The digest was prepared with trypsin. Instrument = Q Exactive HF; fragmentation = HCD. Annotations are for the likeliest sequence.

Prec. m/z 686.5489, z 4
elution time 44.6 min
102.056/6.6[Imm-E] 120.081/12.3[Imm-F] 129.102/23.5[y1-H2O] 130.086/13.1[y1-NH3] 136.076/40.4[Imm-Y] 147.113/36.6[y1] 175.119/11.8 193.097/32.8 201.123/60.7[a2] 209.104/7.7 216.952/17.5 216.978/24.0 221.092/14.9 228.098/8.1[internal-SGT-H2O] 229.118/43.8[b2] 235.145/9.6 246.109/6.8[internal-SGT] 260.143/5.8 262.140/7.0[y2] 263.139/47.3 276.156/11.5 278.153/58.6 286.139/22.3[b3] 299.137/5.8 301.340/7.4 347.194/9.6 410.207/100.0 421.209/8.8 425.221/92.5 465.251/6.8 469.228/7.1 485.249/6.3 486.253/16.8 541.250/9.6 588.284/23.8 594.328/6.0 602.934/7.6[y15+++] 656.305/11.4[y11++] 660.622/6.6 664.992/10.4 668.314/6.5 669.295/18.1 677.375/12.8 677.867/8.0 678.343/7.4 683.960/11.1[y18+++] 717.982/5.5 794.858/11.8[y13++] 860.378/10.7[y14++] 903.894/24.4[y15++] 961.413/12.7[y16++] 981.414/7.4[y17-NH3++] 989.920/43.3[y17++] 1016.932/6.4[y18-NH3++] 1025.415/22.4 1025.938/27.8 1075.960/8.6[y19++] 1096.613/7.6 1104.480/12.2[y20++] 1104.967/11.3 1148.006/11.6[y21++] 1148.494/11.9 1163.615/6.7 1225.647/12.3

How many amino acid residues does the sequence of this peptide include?
Residue count: 25.

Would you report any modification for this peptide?
No, none to report.

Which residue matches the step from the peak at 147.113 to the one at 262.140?
The step is 115.027; aspartate (D) has residue mass 115.027 and matches it.

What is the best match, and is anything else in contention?
VEGYSGTAGDSMNYHNGRSFSTYDK
Certainty: confident
Close rivals: none

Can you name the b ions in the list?
b2 and b3.

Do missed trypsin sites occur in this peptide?
1 (after R18).

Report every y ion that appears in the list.
y1, y2, y11, y13, y14, y15, y16, y17, y18, y19, y20 and y21.